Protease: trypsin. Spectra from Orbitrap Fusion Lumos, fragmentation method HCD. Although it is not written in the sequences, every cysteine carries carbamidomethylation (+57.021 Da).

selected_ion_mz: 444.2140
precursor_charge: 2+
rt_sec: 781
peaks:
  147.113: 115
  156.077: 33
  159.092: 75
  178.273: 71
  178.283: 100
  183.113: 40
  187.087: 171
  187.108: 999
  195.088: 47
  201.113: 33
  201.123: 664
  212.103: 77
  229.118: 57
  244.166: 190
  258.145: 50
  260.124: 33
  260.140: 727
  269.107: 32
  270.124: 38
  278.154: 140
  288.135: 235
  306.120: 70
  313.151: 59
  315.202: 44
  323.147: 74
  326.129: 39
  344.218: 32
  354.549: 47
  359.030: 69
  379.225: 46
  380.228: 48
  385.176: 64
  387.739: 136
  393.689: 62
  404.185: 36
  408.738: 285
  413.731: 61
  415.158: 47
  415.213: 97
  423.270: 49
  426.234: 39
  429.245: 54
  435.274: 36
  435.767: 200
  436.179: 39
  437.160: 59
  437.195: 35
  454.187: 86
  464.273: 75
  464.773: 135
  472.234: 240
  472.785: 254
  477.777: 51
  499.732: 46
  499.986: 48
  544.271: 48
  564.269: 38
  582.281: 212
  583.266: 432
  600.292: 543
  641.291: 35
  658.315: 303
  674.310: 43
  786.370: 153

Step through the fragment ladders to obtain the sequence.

From precursor m/z 444.2140 and charge 2+, the neutral mass comes to 886.413 Da.

y-ion ladder, read starting at the C-terminus, from H2O plus a proton (19.018):
y1 147.113: +128.095 = K
y2 278.154: +131.041 = M
y3 415.213: +137.059 = H
y4 472.234: +57.021 = G
y5 600.292: +128.058 = Q
y6 786.370: +186.078 = W
Last y -> MH+ (whole peptide): 101.05 = T

The peptide comes out as TWQGHMK, calculated mass 886.412 Da.

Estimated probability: 99%
Interpreted peaks:
260.14	a2
600.29	y5
583.27	y5-NH3
472.23	y4
288.14	b2
786.37	y6
278.15	y2
147.11	y1
415.21	y3
454.19	internal QGHM
159.09	imm(W)
323.15	internal QGH
385.18	y6-NH3^2
393.69	y6^2
326.13	internal GHM
270.12	b2-H2O